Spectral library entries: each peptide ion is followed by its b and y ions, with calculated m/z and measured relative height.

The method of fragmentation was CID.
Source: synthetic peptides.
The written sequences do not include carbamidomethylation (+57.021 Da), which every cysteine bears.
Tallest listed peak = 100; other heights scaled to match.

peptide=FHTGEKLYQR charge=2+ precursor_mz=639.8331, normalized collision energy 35
285.135	74	b2
286.627	7	b5++
350.674	7	b6++
386.182	15	b3
407.216	2	b7++
418.735	4	y6++
443.204	4	b4
466.241	15	y3
488.748	6	b8++
497.769	28	y8++
566.299	26	y9++
572.246	17	b5
579.325	20	y4
700.341	6	b6
707.420	24	y5
813.425	7	b7
836.462	4	y6
893.484	54	y7
976.489	22	b8
994.532	100	y8
1104.547	9	b9
1131.591	4	y9

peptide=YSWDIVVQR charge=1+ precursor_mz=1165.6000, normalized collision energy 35
402.246	2	y3
501.314	5	y4
552.209	9	b4
614.398	100	y5
665.293	5	b5
729.425	5	y6
764.361	6	b6
863.430	3	b7
915.505	5	y7
1002.537	3	y8

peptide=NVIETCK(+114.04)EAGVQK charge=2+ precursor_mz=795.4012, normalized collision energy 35
275.171	8	y2
327.203	18	b3
374.240	6	y3
431.261	28	y4
456.245	7	b4
480.234	16	b7++
502.298	26	y5
517.258	3	y8++
557.293	5	b5
567.782	13	y9++
608.785	2	b10++
631.341	23	y6
632.304	19	y10++
658.319	3	b11++
688.846	100	y11++
717.324	5	b6
722.348	5	b12++
738.380	57	y12++
873.479	17	y7
959.461	7	b7
1033.510	22	y8
1088.504	11	b8
1134.557	55	y9
1159.541	16	b9
1216.563	5	b10
1263.600	42	y10
1315.631	19	b11
1376.684	16	y11
1443.690	13	b12

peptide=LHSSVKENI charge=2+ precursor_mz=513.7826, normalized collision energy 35
246.145	2	y2
251.150	75	b2
252.145	8	y4++
338.182	9	b3
375.187	2	y3
391.214	2	b7++
425.214	3	b4
448.235	26	b8++
457.241	45	y8++
503.282	5	y4
524.283	6	b5
602.351	4	y5
652.378	2	b6
689.383	17	y6
776.415	100	y7
781.420	3	b7
895.463	2	b8

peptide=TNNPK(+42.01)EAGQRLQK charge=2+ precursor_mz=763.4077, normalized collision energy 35
216.098	3	b2
275.171	4	y2
330.141	6	b3
388.255	7	y3
399.193	2	b7++
544.357	18	y4
550.315	11	y9++
569.784	3	b10++
597.299	9	b5
598.841	100	y10++
626.326	7	b11++
655.862	74	y11++
672.415	17	y5
690.355	27	b12++
712.884	6	y12++
726.342	17	b6
729.437	43	y6
797.379	11	b7
800.474	52	y7
854.400	4	b8
929.516	31	y8
982.459	4	b9
1099.622	7	y9
1138.560	10	b10
1196.675	45	y10
1251.644	17	b11
1310.718	1	y11
1379.703	11	b12

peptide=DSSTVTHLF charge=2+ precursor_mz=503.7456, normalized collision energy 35
166.086	29	y1
203.066	16	b2
259.142	1	y4++
279.170	16	y2
290.098	3	b3
359.200	2	y6++
364.664	4	b7++
391.146	11	b4
402.716	19	y7++
416.229	21	y3
421.206	25	b8++
446.232	4	y8++
490.214	39	b5
517.277	100	y4
591.262	8	b6
616.345	46	y5
717.393	34	y6
728.321	21	b7
804.425	49	y7
841.405	55	b8

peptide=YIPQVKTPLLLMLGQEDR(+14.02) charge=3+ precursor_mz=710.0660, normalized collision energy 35
277.155	2	b2
304.162	3	y2
366.188	2	y6++
431.708	4	y7++
433.204	5	y3
488.250	3	y8++
502.266	2	b4
520.811	1	b9++
544.792	3	y9++
561.263	16	y4
577.353	4	b10++
601.334	7	b5
618.284	100	y5
633.895	16	b11++
649.860	2	y11++
699.415	21	b12++
700.384	15	y12++
729.429	2	b6
731.368	13	y6
755.957	44	b13++
764.432	2	y13++
784.468	10	b14++
813.966	2	y14++
848.497	5	b15++
862.409	6	y7
877.995	2	y15++
913.018	9	b16++
926.522	22	y16++
927.530	6	b8
970.532	5	b17++
975.493	2	y8
1153.698	1	b10
1266.782	1	b11

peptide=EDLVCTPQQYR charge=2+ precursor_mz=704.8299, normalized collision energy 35
245.077	4	b2
338.182	7	y2
358.161	16	b3
457.229	19	b4
466.241	6	y3
476.719	8	y7++
526.253	8	y8++
582.795	12	y9++
594.299	2	y4
617.260	12	b5
691.352	62	y5
718.308	7	b6
792.400	44	y6
943.419	3	b8
952.431	100	y7
1051.499	14	y8
1071.478	4	b9
1234.541	3	b10

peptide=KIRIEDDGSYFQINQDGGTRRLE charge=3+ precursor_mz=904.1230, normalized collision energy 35
394.722	63	y7++
398.287	4	b3
417.246	4	y3
452.236	2	y8++
507.764	2	b9++
511.371	3	b4
573.347	2	y4
589.296	1	b10++
629.829	1	y11++
640.414	11	b5
662.830	4	b11++
693.858	2	y12++
726.859	4	b12++
755.441	52	b6
767.392	3	y13++
783.402	5	b13++
788.437	21	y7
840.423	6	b14++
848.924	7	y14++
870.468	51	b7
892.440	14	y15++
920.950	100	y16++
927.489	2	b8
961.966	5	b16++
978.464	89	y17++
1014.521	5	b9
1018.987	2	b18++
1035.977	16	y18++
1069.511	2	b19++
1100.499	6	y19++
1147.562	5	b20++
1157.041	16	y20++
1177.585	5	b10
1225.612	1	b21++
1324.653	4	b11
1452.712	3	b12
1565.796	1	b13
1922.924	18	b16

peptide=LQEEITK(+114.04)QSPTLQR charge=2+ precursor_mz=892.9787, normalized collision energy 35
303.178	9	y2
371.193	5	b3
415.230	1	y7++
416.262	8	y3
500.235	11	b4
517.309	3	y4
536.299	1	y8++
542.785	3	b8++
586.301	5	b9++
586.823	3	y9++
613.319	10	b5
614.362	94	y5
643.365	3	y10++
701.394	100	y6
707.886	4	y11++
714.367	10	b6
741.894	2	b12++
772.407	23	y12++
805.923	1	b13++
829.453	63	y7
836.437	49	y13++
956.505	20	b7
1071.591	28	y8
1084.563	29	b8
1171.595	31	b9
1172.638	58	y9
1268.648	4	b10
1285.722	11	y10
1369.696	7	b11
1414.765	8	y11
1482.780	12	b12
1543.807	7	y12
1610.838	11	b13

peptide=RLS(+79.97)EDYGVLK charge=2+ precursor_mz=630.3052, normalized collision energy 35
260.197	11	y2
270.192	17	b2
290.179	2	y5++
341.134	1	b5++
359.265	2	y3
412.213	1	y7++
416.287	7	y4
422.665	2	b6++
437.191	2	b3
451.176	2	b7++
495.713	2	y8++
500.710	2	b8++
552.255	3	y9++
557.252	4	b9++
566.233	6	b4
579.350	100	y5
681.260	49	b5
694.377	7	y6
823.420	18	y7
844.324	6	b6
901.345	7	b7
990.418	12	y8
1000.414	25	b8
1103.502	2	y9
1113.498	13	b9

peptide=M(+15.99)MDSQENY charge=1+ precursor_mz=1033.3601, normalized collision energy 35
296.124	2	y2
394.110	12	b3
425.167	5	y3
481.142	9	b4
553.225	10	y4
609.201	45	b5
640.257	14	y5
738.243	100	b6
755.284	12	y6
852.286	89	b7
886.325	2	y7